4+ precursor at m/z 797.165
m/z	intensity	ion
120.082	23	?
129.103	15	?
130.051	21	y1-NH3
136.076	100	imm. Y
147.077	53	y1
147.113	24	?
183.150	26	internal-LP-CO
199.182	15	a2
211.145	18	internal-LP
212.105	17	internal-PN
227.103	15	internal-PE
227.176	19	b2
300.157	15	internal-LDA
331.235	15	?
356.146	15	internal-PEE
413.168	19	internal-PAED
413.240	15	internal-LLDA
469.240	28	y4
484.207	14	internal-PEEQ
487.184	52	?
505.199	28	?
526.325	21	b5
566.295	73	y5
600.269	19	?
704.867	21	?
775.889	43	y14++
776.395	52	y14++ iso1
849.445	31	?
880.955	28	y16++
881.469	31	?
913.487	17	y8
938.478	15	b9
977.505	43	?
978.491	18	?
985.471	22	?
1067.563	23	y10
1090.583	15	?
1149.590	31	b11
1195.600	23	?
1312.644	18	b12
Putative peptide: LLLDAPAEDPNYLPLPEEQPGPHLPPPQQ
Confidence: 0.90
Modifications: none
Formula: C146H221N35O45
Calculated mass: 3184.6081 Da
Matched intensity: 65%
Backbone bonds with an ion: 12 of 28
Neutral mass: 3184.631 Da

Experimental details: Species: Homo sapiens. Recorded for this sample: material: colorectal tissue, microdissected cells (FFPE); clinical group: adenoma. How were the ions fragmented? By HCD.